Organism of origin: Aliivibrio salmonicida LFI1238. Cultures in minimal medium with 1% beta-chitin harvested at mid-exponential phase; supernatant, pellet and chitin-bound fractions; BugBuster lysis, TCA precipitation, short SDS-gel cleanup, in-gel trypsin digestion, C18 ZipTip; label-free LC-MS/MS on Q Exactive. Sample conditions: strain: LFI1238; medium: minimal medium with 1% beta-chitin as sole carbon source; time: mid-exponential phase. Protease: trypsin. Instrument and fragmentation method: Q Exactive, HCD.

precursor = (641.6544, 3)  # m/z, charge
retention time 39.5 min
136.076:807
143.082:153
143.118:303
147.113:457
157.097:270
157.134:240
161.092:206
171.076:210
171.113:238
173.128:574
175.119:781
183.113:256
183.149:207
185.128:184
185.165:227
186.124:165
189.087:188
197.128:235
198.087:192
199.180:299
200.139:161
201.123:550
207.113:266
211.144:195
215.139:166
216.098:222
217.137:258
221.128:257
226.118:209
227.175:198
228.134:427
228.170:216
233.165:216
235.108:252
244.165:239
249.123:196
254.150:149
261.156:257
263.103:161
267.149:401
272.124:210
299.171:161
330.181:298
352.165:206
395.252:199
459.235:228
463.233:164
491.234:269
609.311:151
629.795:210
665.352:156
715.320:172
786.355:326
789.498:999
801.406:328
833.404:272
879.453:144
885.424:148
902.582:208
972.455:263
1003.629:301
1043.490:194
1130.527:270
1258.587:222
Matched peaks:
| m/z | ion |
|---|---|
| 147.113 | y1 |
| 173.128 | a2 |
| 183.113 | b2-H2O |
| 198.087 | int GAS-H2O |
| 201.123 | b2 |
| 216.098 | int GAS |
| 228.134 | int GLG |
| 261.156 | y2 |
| 299.171 | int GLGA |
| 330.181 | b3-H2O |
| 352.165 | int FFG |
| 463.233 | y4 |
| 629.795 | y13++ |
| 715.320 | y6 |
| 786.355 | y7 |
| 885.424 | y8 |
| 972.455 | y9 |
| 1043.490 | y10 |
| 1130.527 | y11 |
| 1258.587 | y13 |
Best candidate: ISFFGLGASASVAHDAMNK [0.99]
PTMs: none
Formula: C85H131N23O26S
Calculated monoisotopic mass: 1921.9356 Da
Precursor error: +3.0 ppm
Intensity explained: 32%
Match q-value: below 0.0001
Species: Aliivibrio salmonicida
Measured neutral mass: 1921.941 Da
Order not fixed by the main ion series: I1-S2, F3-L6, G7-A8, H14-D15, A16-M17